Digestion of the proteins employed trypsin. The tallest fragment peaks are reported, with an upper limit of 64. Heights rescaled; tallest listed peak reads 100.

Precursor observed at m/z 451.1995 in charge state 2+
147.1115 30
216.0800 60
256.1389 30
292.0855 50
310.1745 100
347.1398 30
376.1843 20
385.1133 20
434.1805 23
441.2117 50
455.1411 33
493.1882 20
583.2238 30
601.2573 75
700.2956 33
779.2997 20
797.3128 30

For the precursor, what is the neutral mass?
Take the m/z, subtract 1.00728, multiply what remains by 2, and you get 900.384 Da.

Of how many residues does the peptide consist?
It contains 7 residues.

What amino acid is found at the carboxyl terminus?
Lysine [K].

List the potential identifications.
NSVC[+57.0215]MYK (prob. 0.98)

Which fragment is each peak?
| m/z | ion |
|---|---|
| 147.1115 | y1 +K |
| 310.1745 | y2 +Y |
| 441.2117 | y3 +M |
| 601.2573 | y4 +C[+57.0215] |
| 347.1398 | int(SVC[+57.0215]) |
| 455.1411 | int(C[+57.0215]MY) |

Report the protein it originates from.
Chemotaxis regulatory protein ChePep (chePep, O25089, Helicobacter pylori), residues 75 to 81.